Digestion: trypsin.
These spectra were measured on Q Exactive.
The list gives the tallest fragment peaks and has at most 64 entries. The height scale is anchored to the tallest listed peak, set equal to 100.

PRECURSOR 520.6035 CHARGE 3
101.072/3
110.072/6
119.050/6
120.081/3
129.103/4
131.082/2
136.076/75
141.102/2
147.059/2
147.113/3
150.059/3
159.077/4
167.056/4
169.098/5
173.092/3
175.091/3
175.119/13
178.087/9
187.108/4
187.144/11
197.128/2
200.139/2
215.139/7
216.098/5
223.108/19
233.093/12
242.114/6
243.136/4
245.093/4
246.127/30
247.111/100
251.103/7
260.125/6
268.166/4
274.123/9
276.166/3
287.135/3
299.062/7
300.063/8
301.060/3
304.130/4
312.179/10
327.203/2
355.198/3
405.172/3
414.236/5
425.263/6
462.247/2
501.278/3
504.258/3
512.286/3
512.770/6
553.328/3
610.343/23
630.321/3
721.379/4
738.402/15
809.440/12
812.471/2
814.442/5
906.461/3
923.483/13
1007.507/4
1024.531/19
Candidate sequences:
* YSATITNAQGQIHR (near certain, 99%)
Mass error: +2.2 ppm
Intensity explained: 56%
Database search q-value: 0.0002
Order not fixed by the main ion series: Y1-S2, A3-I5
Ions assigned:
101.072/3 imm. Q
110.072/6 imm. H
119.050/6 unknown
120.081/3 unknown
129.103/4 unknown
131.082/2 internal SA-CO
136.076/75 imm. Y
141.102/2 unknown
147.059/2 unknown
147.113/3 unknown
150.059/3 unknown
159.077/4 internal SA
167.056/4 unknown
169.098/5 unknown
173.092/3 internal AT
175.091/3 unknown
175.119/13 y1
178.087/9 unknown
187.108/4 unknown
187.144/11 internal TI-CO
197.128/2 internal TI-H2O
200.139/2 unknown
215.139/7 internal TI
216.098/5 internal TN
223.108/19 a2
233.093/12 b2-H2O
242.114/6 internal SAT-H2O
243.136/4 unknown
245.093/4 unknown
246.127/30 unknown
247.111/100 unknown
251.103/7 b2
260.125/6 internal SAT
268.166/4 unknown
274.123/9 unknown
276.166/3 unknown
287.135/3 internal TNA
299.062/7 unknown
300.063/8 unknown
301.060/3 unknown
304.130/4 b3-H2O
312.179/10 y2
327.203/2 unknown
355.198/3 unknown
405.172/3 unknown
414.236/5 unknown
425.263/6 y3
462.247/2 y8++
501.278/3 unknown
504.258/3 y9-NH3++
512.286/3 unknown
512.770/6 y9++
553.328/3 y4
610.343/23 y5
630.321/3 unknown
721.379/4 y6-NH3
738.402/15 y6
809.440/12 y7
812.471/2 unknown
814.442/5 unknown
906.461/3 y8-NH3
923.483/13 y8
1007.507/4 y9-NH3
1024.531/19 y9